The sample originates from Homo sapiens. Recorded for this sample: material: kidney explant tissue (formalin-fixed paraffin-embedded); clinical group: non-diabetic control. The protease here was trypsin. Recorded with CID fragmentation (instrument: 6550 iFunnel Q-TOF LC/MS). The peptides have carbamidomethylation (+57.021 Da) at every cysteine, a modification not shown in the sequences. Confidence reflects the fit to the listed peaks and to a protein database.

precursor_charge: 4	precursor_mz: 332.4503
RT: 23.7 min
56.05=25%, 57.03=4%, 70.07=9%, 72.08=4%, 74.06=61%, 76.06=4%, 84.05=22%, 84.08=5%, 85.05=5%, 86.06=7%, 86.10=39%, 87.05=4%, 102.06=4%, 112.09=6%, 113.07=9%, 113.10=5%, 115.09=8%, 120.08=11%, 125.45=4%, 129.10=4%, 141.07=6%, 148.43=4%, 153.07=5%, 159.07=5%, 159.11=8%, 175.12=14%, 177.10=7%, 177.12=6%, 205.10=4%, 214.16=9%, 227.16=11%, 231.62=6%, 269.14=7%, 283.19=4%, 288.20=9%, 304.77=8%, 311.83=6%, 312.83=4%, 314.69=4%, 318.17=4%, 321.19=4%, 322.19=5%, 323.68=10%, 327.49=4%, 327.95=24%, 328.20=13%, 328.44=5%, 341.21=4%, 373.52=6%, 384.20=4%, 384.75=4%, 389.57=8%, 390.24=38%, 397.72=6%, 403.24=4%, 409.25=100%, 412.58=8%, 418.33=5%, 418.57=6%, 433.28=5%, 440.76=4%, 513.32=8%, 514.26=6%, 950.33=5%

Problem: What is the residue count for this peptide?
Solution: Residue count: 11.

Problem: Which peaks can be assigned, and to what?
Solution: {"imm(P)": 70.07, "imm(V)": 72.08, "a1": 74.06, "imm(L/I)": 86.10, "imm(R-NH3)": 112.09, "imm(F)": 120.08, "b2-H2O": 141.07, "b2": 159.07, "y1": 175.12, "internal GF-CO": 177.10, "internal GF": 205.10, "b4(2+)": 231.62, "y2": 288.20, "parent-H2O(4+)": 327.95, "parent-NH3(4+)": 328.20, "y8(3+)": 341.21, "y6(2+)": 384.75, "y9(3+)": 390.24, "y10(3+)": 409.25, "y7(2+)": 433.28, "y4": 513.32}

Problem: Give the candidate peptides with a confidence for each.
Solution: TGFRPVRPQIR
Certainty: near certain